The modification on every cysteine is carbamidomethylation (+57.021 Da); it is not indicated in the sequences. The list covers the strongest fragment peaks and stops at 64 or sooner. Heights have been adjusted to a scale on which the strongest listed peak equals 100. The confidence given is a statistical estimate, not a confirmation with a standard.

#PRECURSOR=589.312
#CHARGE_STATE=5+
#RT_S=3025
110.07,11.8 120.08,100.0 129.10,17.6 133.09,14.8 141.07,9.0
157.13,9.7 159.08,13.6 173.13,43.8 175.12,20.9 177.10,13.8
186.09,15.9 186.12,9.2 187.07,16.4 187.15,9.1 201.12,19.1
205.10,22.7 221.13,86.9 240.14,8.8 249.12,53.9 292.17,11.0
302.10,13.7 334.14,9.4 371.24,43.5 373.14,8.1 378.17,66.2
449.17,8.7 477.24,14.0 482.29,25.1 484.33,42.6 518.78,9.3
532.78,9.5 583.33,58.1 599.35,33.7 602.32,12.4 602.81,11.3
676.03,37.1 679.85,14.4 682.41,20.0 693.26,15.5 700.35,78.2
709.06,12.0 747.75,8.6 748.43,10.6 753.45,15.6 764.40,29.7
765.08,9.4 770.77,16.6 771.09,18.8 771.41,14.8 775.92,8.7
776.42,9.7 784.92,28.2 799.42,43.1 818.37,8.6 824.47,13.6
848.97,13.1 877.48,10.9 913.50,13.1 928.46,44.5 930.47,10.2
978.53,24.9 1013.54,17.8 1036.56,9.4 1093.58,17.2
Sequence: FGEDALANVSIEKPIHQGPDAAVTGHIR
Est. probability: 0.99
Mods: none; Share of listed intensity explained: 40%; Observed mass: 2941.524 Da
Labelled peaks: imm(H) at 110.07, imm(F) at 120.08, y1 at 175.12, a2 at 177.10, b2 at 205.10, y5++ at 292.17, int(GED) at 302.10, b3 at 334.14, int(GEDA) at 373.14, b4 at 449.17, y4 at 482.29, y10++ at 518.78, y5 at 583.33, y12-H2O++ at 602.32, y12-NH3++ at 602.81, y19+++ at 676.03, y13++ at 679.85, y6 at 682.41, y20+++ at 709.06, y7 at 753.45, y15-H2O++ at 775.92, y15-H2O++ iso1 at 776.42, y15++ at 784.92, b8 at 818.37, y8 at 824.47, y16++ at 848.97, y17++ at 913.50, y19++ at 1013.54, y10 at 1036.56, y11 at 1093.58

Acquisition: Sampled organism(s): Homo sapiens. Spectra were acquired by HCD fragmentation.